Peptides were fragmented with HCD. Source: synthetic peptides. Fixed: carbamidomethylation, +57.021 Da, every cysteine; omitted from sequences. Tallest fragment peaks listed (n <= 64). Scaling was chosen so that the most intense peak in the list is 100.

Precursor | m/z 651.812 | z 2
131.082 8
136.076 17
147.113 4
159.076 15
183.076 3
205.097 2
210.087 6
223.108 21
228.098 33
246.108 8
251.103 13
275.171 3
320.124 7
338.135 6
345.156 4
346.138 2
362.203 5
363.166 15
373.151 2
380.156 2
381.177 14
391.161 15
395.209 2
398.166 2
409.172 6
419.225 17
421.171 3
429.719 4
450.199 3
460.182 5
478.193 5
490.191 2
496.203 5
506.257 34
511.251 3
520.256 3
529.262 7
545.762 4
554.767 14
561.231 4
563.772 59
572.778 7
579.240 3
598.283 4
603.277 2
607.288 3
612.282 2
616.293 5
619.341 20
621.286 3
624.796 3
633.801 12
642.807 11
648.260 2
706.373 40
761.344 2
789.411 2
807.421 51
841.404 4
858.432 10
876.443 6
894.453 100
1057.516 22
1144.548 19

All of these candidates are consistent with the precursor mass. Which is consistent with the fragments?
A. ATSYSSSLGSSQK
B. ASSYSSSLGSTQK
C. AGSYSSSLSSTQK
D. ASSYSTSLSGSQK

Option D. Totals of matched b and y ions: 7 for A, 13 for B, 4 for C and 18 for D.

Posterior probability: 99%
Peak assignments: 131.082 (a2), 136.076 (imm. Y), 147.113 (y1), 159.076 (b2), 223.108 (int SY-CO), 228.098 (b3-H2O), 246.108 (b3), 251.103 (int SY), 275.171 (y2), 320.124 (int SSY-H2O), 338.135 (int SSY), 362.203 (y3), 381.177 (a4), 391.161 (b4-H2O), 395.209 (y8-H2O^2), 409.172 (b4), 419.225 (y4), 478.193 (b5-H2O), 496.203 (b5), 506.257 (y5), 520.256 (y10-H2O^2), 529.262 (y10^2), 563.772 (y11-H2O^2), 572.778 (y11^2), 579.240 (b6-H2O), 607.288 (y12-H2O^2), 616.293 (y12^2), 619.341 (y6), 642.807 (precursor-H2O^2), 706.373 (y7), 789.411 (y8-H2O), 807.421 (y8), 876.443 (y9-H2O), 894.453 (y9), 1057.516 (y10), 1144.548 (y11)